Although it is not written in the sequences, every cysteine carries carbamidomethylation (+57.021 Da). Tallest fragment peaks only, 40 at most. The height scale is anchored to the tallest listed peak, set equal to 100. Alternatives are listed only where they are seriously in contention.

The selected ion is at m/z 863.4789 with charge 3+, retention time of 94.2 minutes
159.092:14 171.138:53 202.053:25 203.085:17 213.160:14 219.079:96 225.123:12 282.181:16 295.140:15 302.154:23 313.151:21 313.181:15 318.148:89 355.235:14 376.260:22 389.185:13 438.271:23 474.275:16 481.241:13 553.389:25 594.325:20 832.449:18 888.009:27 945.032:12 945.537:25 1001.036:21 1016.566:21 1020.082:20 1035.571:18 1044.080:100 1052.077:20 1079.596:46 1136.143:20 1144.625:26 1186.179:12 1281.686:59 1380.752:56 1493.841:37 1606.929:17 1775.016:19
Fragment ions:
y(6)+: 832.449
y(7)+ +I: 945.537
y(8)+ +A: 1016.566
y(9)+ +Q: 1144.625
y(10)+ +H: 1281.686
y(11)+ +V: 1380.752
y(12)+ +I: 1493.841
y(13)+ +L: 1606.929
y(15)+ +PA: 1775.016
y(15)++: 888.009
y(16)++ +N: 945.032
y(18)++ +PT: 1044.080
y(19)++ +A: 1079.596
y(20)++ +L: 1136.143
b(2)+ +AM(ox): 219.079
b(3)+ +V: 318.148
y(18)-NH3++: 1035.571
b(5)-CH4SO+: 438.271
internal VL: 213.160
internal LAP: 282.181
internal PTN-H2O: 295.140
internal PTN: 313.151
internal PTNPA: 481.241
internal PTNPAL: 594.325
imm W: 159.092
Best hit: AM(ox)VLAPTNPALIVHQAIMVLQWR
ID confidence: high
Elemental formula: C118H194N32O29S2 | Calculated monoisotopic mass: 2587.4131 Da | Mass error: +0.7 ppm | Matched intensity: 73% | Bond coverage: 14 of 22 | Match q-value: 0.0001 | Source protein: RE66761p (Tom70, Q8MT29) | Protein positions: 469-491 | Taxon: Drosophila melanogaster | Neutral mass: 2587.415 Da | Stretches of unproven order: A1-M2, P6-T7, P9-A10, M18-R23

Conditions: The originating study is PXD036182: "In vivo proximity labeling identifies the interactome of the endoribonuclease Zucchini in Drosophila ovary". Derived from Drosophila melanogaster. The sample: material: ovary; genotype: transgenic Zucchini-TurboID; treatment: bait: Zucchini-TurboID; extract: streptavidin-enriched biotinylated peptides. The proteins underwent trypsin digestion. MS2 spectra: HCD, acquired on Orbitrap Eclipse.